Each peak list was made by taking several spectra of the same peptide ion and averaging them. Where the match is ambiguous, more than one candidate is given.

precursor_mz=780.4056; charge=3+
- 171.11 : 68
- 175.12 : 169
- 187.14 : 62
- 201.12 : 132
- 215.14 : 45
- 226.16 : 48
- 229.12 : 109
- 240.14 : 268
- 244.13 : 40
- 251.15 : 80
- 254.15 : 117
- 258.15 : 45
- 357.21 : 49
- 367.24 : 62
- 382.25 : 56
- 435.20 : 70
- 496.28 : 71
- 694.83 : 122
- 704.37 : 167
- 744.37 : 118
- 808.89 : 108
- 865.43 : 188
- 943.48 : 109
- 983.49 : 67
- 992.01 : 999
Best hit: VEKPGVLEVPTAENVRGEMER (fairly high)
Calculated monoisotopic mass: 2338.1951 Da; Intensity explained: 91%; Protein's organism: Escherichia coli; Stretches of unproven order: V1-E2, G5-V6, P10-E18, M19-E20
Fragment ions: [(175.12, "y1"), (201.12, "a2"), (226.16, "internal KP"), (229.12, "b2"), (240.14, "internal EK-H2O"), (254.15, "internal PGV"), (258.15, "internal EK"), (357.21, "b3"), (367.24, "internal PGVL"), (382.25, "internal KPGV"), (435.20, "y3"), (496.28, "internal PGVLE"), (694.83, "y12(2+)"), (704.37, "y19(3+)"), (744.37, "y13(2+)"), (808.89, "y14(2+)"), (865.43, "y15(2+)"), (943.48, "y17(2+)"), (983.49, "y18-NH3(2+)"), (992.01, "y18(2+)")]

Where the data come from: Sampled organism(s): Escherichia coli. Fragmentation by HCD.